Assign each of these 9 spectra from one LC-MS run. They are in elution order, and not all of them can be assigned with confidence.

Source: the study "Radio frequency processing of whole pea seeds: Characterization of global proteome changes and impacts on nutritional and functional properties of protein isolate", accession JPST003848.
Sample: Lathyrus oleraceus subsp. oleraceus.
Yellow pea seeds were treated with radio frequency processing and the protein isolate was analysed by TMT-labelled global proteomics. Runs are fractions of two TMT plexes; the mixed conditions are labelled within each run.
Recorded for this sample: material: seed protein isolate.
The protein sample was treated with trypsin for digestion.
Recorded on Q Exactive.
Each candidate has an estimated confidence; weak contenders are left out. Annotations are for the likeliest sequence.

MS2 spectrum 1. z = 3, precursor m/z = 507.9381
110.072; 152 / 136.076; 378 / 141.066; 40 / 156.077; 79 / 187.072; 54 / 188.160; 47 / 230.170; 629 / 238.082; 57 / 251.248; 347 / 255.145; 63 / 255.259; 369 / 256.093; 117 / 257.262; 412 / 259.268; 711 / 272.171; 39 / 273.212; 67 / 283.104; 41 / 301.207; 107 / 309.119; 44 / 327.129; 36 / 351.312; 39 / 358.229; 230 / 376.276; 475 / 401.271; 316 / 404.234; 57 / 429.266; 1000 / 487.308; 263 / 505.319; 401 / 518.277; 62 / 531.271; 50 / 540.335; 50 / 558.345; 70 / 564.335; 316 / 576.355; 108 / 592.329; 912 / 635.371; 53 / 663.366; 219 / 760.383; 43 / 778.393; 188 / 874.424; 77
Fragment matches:
* 136.076 = Imm-Y
* 187.072 = int(AD)
* 230.170 = cleaved tag
* 273.212 = a1
* 301.207 = b1
* 358.229 = b2
* 376.276 = y1
* 401.271 = a3
* 429.266 = b3
* 487.308 = y2-H2O
* 505.319 = y2
* 558.345 = y3-H2O
* 564.335 = a4
* 576.355 = y3
* 592.329 = b4
* 635.371 = a5
* 663.366 = b5
* 760.383 = b6-H2O
* 778.393 = b6
Candidates:
1. [+229.1629]-AGAYADN[-17.0265]AAEK[+229.1629] - likely

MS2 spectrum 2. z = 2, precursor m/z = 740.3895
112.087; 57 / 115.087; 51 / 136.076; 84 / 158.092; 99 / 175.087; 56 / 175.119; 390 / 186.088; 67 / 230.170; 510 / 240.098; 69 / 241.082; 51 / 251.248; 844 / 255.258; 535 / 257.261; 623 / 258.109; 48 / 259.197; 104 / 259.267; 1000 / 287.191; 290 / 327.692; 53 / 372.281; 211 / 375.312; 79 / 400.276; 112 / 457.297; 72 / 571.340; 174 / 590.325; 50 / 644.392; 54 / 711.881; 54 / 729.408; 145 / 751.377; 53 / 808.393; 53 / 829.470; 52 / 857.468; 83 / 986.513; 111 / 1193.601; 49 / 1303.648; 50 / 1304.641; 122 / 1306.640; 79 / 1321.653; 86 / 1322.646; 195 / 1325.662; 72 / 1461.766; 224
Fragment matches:
* 112.087 = Imm-R-NH3
* 136.076 = Imm-Y
* 158.092 = y1-NH3
* 175.119 = y1
* 230.170 = cleaved tag
* 259.197 = a1
* 287.191 = b1
* 457.297 = b3
* 729.408 = b6
* 751.377 = y6
* 1193.601 = y11
Candidates:
1. [+229.1629]-GGIGNTGQEYVR - possible

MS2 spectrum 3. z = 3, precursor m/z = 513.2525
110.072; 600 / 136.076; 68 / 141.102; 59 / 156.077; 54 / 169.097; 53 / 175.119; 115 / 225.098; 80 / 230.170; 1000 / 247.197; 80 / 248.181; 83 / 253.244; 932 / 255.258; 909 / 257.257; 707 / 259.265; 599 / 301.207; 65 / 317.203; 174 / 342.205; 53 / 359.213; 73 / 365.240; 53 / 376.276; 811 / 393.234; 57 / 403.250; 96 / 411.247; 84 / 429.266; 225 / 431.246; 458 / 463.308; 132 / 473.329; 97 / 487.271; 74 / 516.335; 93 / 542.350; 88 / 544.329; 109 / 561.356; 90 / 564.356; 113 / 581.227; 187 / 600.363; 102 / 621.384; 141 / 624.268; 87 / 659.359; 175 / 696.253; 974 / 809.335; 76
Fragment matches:
* 110.072 = Imm-H
* 230.170 = cleaved tag
* 317.203 = b1
* 376.276 = y1
* 581.227 = b3
* 600.363 = y3
* 696.253 = b4
* 809.335 = b5
Candidates:
1. [+229.1629]-SC[+45.9877]DDLESHK[+229.1629] - likely

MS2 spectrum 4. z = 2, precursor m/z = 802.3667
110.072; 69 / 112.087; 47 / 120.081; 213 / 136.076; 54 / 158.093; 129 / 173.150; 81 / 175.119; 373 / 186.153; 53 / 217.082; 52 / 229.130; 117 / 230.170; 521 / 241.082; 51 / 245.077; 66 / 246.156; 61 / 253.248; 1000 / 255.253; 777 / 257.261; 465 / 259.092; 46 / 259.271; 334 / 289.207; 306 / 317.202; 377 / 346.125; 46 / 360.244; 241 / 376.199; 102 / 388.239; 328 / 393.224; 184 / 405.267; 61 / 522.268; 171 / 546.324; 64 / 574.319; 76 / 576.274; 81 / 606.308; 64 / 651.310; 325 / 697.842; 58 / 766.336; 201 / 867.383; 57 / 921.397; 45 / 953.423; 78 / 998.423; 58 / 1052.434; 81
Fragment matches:
* 112.087 = Imm-R-NH3
* 120.081 = Imm-F
* 158.093 = y1-NH3
* 175.119 = y1
* 217.082 = int(TD)
* 229.130 = y2-NH3
* 230.170 = cleaved tag
* 241.082 = int(EE-H2O)
* 245.077 = int(DE)
* 246.156 = y2
* 259.092 = int(EE)
* 289.207 = a1
* 317.202 = b1
* 346.125 = int(TDE)
* 360.244 = a2
* 376.199 = y3-NH3
* 388.239 = b2
* 393.224 = y3
* 522.268 = y4
* 606.308 = b3
* 651.310 = y5
* 766.336 = y6
* 867.383 = y7
* 953.423 = b6
* 998.423 = y8
Candidates:
1. [+229.1629]-SAW[+31.9898]MTDEEFAR - likely
2. [+229.1629]-SAWM[+31.9898]TDEEFAR - unlikely
The site of the modification is ambiguous.

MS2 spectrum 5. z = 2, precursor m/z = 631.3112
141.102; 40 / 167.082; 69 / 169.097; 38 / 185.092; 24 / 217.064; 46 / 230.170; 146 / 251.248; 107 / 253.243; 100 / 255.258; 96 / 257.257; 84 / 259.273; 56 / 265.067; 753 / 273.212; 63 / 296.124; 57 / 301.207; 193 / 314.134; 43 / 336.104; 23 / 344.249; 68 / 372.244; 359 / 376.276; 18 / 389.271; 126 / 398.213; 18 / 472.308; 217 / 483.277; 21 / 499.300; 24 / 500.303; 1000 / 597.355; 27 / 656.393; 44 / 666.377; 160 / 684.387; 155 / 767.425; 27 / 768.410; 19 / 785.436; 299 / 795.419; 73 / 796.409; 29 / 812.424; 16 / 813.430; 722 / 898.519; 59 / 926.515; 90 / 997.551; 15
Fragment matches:
* 141.102 = int(AP-CO)
* 167.082 = int(PS-H2O)
* 169.097 = int(AP)
* 185.092 = int(PS)
* 230.170 = cleaved tag
* 265.067 = y2
* 273.212 = a1
* 296.124 = int(PSE-H2O)
* 301.207 = b1
* 314.134 = int(PSE)
* 336.104 = y3
* 344.249 = a2
* 372.244 = b2
* 472.308 = a3
* 483.277 = b3-NH3
* 500.303 = b3
* 597.355 = b4
* 656.393 = a5
* 666.377 = b5-H2O
* 684.387 = b5
* 785.436 = a6
* 795.419 = b6-H2O
* 796.409 = b6-NH3
* 813.430 = b6
* 898.519 = a7
* 926.515 = b7
* 997.551 = b8
Candidates:
1. [+229.1629]-AAQPSEIAPC[+45.9877] - probable
Organism: Pisum sativum

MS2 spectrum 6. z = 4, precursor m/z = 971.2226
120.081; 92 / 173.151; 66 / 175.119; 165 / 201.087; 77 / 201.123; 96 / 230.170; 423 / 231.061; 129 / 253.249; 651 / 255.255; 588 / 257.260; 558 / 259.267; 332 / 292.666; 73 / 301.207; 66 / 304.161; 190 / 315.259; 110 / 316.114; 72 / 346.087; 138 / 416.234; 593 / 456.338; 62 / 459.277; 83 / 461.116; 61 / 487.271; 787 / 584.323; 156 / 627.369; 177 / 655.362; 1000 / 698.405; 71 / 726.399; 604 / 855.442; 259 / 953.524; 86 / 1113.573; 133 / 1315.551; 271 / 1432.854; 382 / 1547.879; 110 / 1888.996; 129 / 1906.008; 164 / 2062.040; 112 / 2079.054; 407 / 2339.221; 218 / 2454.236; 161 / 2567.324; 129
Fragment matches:
* 120.081 = Imm-F
* 175.119 = y1
* 201.087 = int(AE)
* 230.170 = cleaved tag
* 231.061 = int(DD)
* 301.207 = b1
* 304.161 = y2
* 316.114 = int(AED)
* 346.087 = int(DDD)
* 416.234 = b2
* 459.277 = a3
* 461.116 = int(DDDD)
* 487.271 = b3
* 584.323 = b4
* 627.369 = a5
* 655.362 = b5
* 698.405 = a6
* 726.399 = b6
* 855.442 = b7
* 1113.573 = y15(2+)
* 1315.551 = b11
* 1432.854 = y8
* 1547.879 = y9
* 1888.996 = y12-H2O
* 2062.040 = y14-NH3
* 2079.054 = y14
* 2339.221 = y16
* 2454.236 = y17
* 2567.324 = y18
Candidates:
1. [+229.1629]-ADAPAAEDDDDLDLFGDETEDE[+14.0157]K[+229.1629]K[+229.1629]AAEER - possible
2. [+229.1629]-ADAPAAEDDDDLDLFGDETEDEK[+229.1629]K[+229.1629]AAE[+14.0157]ER - possible
3. [+229.1629]-ADAPAAEDDDDLDLFGDETED[+14.0157]EK[+229.1629]K[+229.1629]AAEER - unlikely
The site of the modification is ambiguous.
Organism: Pisum sativum

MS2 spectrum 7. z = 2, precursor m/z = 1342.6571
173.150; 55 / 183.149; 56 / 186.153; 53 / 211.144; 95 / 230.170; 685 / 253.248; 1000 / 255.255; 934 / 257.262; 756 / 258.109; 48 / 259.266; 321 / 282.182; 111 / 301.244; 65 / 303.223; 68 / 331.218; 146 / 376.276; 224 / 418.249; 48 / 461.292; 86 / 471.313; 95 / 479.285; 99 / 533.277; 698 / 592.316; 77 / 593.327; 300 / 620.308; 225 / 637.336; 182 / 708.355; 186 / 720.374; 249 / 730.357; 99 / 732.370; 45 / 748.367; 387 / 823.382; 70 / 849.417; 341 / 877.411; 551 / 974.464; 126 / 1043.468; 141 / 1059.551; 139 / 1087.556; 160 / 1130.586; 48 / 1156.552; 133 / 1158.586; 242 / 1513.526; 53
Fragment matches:
* 183.149 = int(PL-CO)
* 211.144 = int(PL)
* 230.170 = cleaved tag
* 258.109 = int(QE)
* 282.182 = int(PLA)
* 303.223 = a1
* 331.218 = b1
* 376.276 = y1
* 418.249 = b2
* 479.285 = y2
* 533.277 = b3
* 592.316 = a4
* 593.327 = y3
* 620.308 = b4
* 708.355 = y4
* 720.374 = a5
* 730.357 = b5-H2O
* 748.367 = b5
* 823.382 = y5
* 849.417 = a6
* 877.411 = b6
* 974.464 = b7
* 1043.468 = y7
* 1059.551 = a8
* 1087.556 = b8
* 1130.586 = a9
* 1156.552 = y8
* 1158.586 = b9
Candidates:
1. [+229.1629]-TSDSQEPLAIAADIGYDDNCK[+229.1629] - probable
Organism: Pisum sativum

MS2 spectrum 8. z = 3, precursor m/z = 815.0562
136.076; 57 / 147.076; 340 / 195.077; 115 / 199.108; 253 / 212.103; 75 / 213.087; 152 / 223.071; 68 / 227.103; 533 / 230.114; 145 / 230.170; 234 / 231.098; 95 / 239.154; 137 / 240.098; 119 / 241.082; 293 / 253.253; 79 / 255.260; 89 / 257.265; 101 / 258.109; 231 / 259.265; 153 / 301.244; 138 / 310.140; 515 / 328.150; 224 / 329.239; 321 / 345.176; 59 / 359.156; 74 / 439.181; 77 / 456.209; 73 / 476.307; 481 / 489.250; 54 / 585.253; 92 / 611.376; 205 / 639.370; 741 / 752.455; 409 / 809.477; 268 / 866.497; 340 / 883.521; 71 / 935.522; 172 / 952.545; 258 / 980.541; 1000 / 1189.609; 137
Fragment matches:
* 136.076 = Imm-Y
* 147.076 = y1
* 199.108 = int(PE-CO)
* 212.103 = int(NP)
* 213.087 = int(ET-H2O)
* 227.103 = int(PE)
* 230.114 = int(TQ)
* 230.170 = cleaved tag
* 231.098 = int(ET)
* 258.109 = y2-H2O
* 301.244 = a1
* 310.140 = int(PET-H2O)
* 328.150 = int(PET)
* 329.239 = b1
* 359.156 = int(ETQ)
* 456.209 = int(PETQ)
* 476.307 = b2
* 585.253 = int(PETQE)
* 611.376 = a3
* 639.370 = b3
* 752.455 = b4
* 809.477 = b5
* 866.497 = b6
* 952.545 = a7
* 980.541 = b7
* 1189.609 = b9-NH3
Candidates:
1. [+229.1629]-VFYLGGNPETEFPETQEEQ - probable
PTMs: a TMT 6/10/11-plex tag on the N-terminus

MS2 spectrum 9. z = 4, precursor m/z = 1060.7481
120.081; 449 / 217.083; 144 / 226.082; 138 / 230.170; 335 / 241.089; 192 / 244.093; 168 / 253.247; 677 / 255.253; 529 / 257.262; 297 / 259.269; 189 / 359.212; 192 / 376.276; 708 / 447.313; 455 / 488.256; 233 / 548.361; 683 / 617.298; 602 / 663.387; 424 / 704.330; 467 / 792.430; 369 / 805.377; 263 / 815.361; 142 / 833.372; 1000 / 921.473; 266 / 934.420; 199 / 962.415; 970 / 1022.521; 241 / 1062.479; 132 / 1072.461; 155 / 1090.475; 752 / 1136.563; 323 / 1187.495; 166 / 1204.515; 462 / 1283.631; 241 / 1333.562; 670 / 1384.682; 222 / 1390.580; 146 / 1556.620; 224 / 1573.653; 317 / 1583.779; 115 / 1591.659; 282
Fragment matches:
* 120.081 = Imm-F
* 230.170 = cleaved tag
* 376.276 = y1
* 447.313 = y2
* 548.361 = y3
* 663.387 = y4
* 792.430 = y5
* 815.361 = b5-NH3
* 921.473 = y6
* 1022.521 = y7
* 1072.461 = b7-NH3
* 1136.563 = y8
* 1283.631 = y9
* 1384.682 = y10
* 1573.653 = b12-NH3
* 1583.779 = y12
Candidates:
1. [+229.1629]-QEESEEQNEGNSVLSGFSSEFLAQTFNTEEDTAK[+229.1629] - probable
PTMs: a TMT 6/10/11-plex tag on the N-terminus and a TMT 6/10/11-plex tag on K34 | Organism: Pisum sativum